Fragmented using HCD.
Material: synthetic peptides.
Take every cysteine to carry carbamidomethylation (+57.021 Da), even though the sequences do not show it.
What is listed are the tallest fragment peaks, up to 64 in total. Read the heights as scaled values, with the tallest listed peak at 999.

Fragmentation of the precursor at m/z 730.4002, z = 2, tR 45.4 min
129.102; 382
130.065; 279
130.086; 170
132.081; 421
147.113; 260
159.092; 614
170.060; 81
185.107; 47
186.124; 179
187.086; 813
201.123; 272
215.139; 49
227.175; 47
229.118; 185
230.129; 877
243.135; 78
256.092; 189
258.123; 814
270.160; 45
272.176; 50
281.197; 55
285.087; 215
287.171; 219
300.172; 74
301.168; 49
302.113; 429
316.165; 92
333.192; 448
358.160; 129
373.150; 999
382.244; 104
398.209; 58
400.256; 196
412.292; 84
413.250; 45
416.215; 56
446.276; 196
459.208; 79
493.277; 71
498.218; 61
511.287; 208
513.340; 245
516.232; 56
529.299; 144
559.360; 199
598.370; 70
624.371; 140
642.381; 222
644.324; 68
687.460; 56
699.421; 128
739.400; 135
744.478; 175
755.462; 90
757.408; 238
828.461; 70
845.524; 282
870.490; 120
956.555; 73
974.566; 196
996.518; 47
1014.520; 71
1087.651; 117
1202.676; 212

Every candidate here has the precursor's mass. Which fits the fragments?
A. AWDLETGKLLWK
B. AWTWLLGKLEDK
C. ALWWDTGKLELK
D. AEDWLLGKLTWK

A fits best. Per candidate, the matched b and y ions number 13 for A, 3 for B, 1 for C and 3 for D.

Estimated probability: 98%
Peak annotations: 147.11: y1 | 333.19: y2 | 446.28: y3 | 559.36: y4 | 687.46: y5 | 744.48: y6 | 845.52: y7 | 974.57: y8 | 1087.65: y9 | 1202.68: y10 | 258.12: b2 | 373.15: b3 | 1014.52: b9 | 129.10: y1-H2O | 130.09: y1-NH3 | 316.17: y2-NH3 | 956.56: y8-H2O | 996.52: b9-H2O | 230.13: a2 | 186.12: GK internal | 201.12: DL-CO internal | 215.14: LE-CO internal | 227.18: LL internal | 229.12: DL internal | 243.14: LE internal | 272.18: LW-CO internal | 287.17: TGK internal | 300.17: LW internal | 302.11: WD internal | 358.16: DLE internal | 400.26: TGKL internal | 412.29: GKLL internal | 416.22: ETGK internal | 459.21: DLET internal | 159.09: immonium W